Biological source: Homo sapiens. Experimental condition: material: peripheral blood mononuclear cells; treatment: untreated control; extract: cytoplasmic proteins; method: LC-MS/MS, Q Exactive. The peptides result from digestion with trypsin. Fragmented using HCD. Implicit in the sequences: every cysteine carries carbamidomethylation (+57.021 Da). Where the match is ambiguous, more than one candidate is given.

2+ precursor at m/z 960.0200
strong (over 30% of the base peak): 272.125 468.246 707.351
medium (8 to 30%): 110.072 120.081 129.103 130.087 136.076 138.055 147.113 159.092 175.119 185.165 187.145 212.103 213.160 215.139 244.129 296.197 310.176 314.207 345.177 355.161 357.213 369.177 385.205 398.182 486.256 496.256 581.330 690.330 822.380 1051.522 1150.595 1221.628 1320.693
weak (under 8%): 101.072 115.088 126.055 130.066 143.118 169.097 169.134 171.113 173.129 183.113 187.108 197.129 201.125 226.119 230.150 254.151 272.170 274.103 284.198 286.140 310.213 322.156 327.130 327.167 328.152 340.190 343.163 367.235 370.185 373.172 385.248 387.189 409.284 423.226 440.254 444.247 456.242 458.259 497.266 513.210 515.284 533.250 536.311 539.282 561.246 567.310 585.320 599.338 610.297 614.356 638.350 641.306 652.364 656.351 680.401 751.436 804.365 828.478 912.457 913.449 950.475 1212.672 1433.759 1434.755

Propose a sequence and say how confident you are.
* GDVLTIVAVTKDPNWYK - very high

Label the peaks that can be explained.
y5+ at 707.351; b3+ at 272.125; b5-H2O+ at 468.246; y1-H2O+ at 129.103; int PNW at 398.182; int PN at 212.103; b6-H2O+ at 581.330; b5+ at 486.256; int LT at 215.139; imm W at 159.092; y10+ at 1221.628; y3+ at 496.256; y8+ at 1051.522; int VL at 213.160; imm Y at 136.076; y2+ at 310.176; y11+ at 1320.693; y1+ at 147.113; int VLT at 314.207; y6+ at 822.380; int LT-CO at 187.145; b4+ at 385.205; int VLT-H2O at 296.197; int TKD at 345.177; a3+ at 244.129; a4+ at 357.213; y9+ at 1150.595; int VL-CO at 185.165; y5-NH3+ at 690.330; y1-NH3+ at 130.087; int VA at 171.113; y7+ at 950.475; int TKD-H2O at 327.167; int VA-CO at 143.118; int LT-H2O at 197.129; int PNWY at 561.246; a5+ at 458.259; y4+ at 610.297; int TK at 230.150; b7-H2O+ at 680.401; int VT at 201.125; int DPNW at 513.210; int TIVA at 385.248; int DPN at 327.130; b6+ at 599.338; int VT-CO at 173.129; y6-H2O+ at 804.365; int VT-H2O at 183.113; b8-H2O+ at 751.436; int VTKD at 444.247; int IVA at 284.198

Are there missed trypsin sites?
1 altogether: after K11.

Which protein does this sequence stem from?
Tyrosine-protein kinase CSK (CSK, P41240), residues 33 to 49.